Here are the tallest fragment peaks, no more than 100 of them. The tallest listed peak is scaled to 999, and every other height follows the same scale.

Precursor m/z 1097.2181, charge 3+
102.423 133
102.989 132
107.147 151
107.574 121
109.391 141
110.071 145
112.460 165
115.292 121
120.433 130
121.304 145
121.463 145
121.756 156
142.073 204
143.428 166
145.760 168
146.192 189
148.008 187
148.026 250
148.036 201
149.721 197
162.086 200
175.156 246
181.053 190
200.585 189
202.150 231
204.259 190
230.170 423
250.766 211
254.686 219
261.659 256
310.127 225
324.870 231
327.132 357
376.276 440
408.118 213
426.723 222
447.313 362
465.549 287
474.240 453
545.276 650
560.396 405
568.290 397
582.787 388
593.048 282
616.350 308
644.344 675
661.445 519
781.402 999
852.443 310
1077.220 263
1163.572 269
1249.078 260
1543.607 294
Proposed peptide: (+229.16)-EDAVHAM(+15.99)NNLNGTELEGSC(+57.02)LEVTLAK(+229.16) (prob. 0.90)
PTMs: a TMT 6/10/11-plex tag on the N-terminus, oxidation on M7, carbamidomethylation on C19 and a TMT 6/10/11-plex tag on K26 | Bond coverage: 9 of 25 | From protein: RNA-binding protein 47 (Rbm47, Q91WT8) | Species: Mus musculus | Observed mass: 3288.632 Da | Order taken from the database: E1-D2, M7-V22
Peak annotations: 110.071: imm H; 230.170: tag ion; 376.276: y1; 426.723: b6^2; 447.313: y2; 474.240: b2; 545.276: b3; 560.396: y3; 616.350: y9-H2O^2; 644.344: b4; 661.445: y4; 781.402: b5; 852.443: b6; 1163.572: b9-CH4SO

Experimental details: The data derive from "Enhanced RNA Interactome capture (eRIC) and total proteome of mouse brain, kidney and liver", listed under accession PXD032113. Derived from Mus musculus. The sample: strain: C57BL/6J; genotype: wild type. The digestion used trypsin. Spectrometer: Orbitrap Fusion Lumos.